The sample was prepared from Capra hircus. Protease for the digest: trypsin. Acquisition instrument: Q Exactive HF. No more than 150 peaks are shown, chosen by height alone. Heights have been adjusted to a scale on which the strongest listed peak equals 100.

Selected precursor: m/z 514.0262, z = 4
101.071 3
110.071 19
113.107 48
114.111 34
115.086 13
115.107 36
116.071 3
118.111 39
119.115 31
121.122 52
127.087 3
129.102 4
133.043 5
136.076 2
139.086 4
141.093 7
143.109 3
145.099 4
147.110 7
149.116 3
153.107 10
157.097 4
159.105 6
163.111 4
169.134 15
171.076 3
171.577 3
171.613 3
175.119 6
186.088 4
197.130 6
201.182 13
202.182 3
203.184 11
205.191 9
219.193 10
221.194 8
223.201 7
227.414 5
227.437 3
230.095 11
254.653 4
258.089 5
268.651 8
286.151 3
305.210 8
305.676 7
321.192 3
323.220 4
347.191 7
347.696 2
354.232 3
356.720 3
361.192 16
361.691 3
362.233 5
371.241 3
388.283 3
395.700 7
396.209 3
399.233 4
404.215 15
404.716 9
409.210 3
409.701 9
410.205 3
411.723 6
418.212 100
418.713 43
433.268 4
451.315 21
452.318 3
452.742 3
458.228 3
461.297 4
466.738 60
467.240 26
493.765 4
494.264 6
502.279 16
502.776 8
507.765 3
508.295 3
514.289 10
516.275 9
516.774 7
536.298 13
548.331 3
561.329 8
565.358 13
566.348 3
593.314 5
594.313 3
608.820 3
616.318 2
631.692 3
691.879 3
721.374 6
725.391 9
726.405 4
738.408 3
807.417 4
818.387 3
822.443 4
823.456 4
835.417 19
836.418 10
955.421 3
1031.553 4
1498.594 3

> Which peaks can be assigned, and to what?
- Q immonium, 101.071
- H immonium, 110.071
- tag reporter, 113.107
- tag reporter, 114.111
- tag reporter, 115.107
- tag reporter, 118.111
- tag reporter, 119.115
- tag reporter, 121.122
- C(cam) immonium, 133.043
- internal PV-CO, 169.134
- internal GQ, 186.088
- internal PV, 197.130
- internal PC(+57.02)-CO, 230.095
- internal PC(+57.02), 258.089
- b4^2, 268.651
- b2, 286.151
- tag ion, 305.210
- b6^2, 361.192
- b6^2 iso1, 361.691
- a3, 371.241
- b3, 399.233
- b7-H2O^2, 409.210
- b7-NH3^2, 409.701
- b7-NH3^2 iso1, 410.205
- y4^2, 411.723
- b7^2, 418.212
- b7^2 iso1, 418.713
- y1, 451.315
- y1 iso1, 452.318
- b8-NH3^2, 458.228
- b8^2, 466.738
- b8^2 iso1, 467.240
- b9-NH3^2, 507.765
- a4, 508.295
- b9^2, 516.275
- b9^2 iso1, 516.774
- b4, 536.298
- y2-NH3, 548.331
- y7^2, 561.329
- y2, 565.358
- b5, 593.314
- b5 iso1, 594.313
- b6, 721.374
- y3, 725.391
- a7, 807.417
- b7-NH3, 818.387
- y4, 822.443
- b7, 835.417
- b7 iso1, 836.418
- b9, 1031.553

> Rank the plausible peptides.
RELHGQNPVVTPC(+57.02)NK(+304.21) - near certain, 99%

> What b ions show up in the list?
b2, b3, b4, b5, b6, b7, b8 and b9.

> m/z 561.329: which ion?
The peak at m/z 561.329 belongs to y7^2, i.e. the last 7 residues (VVTPCNK), charge 2+.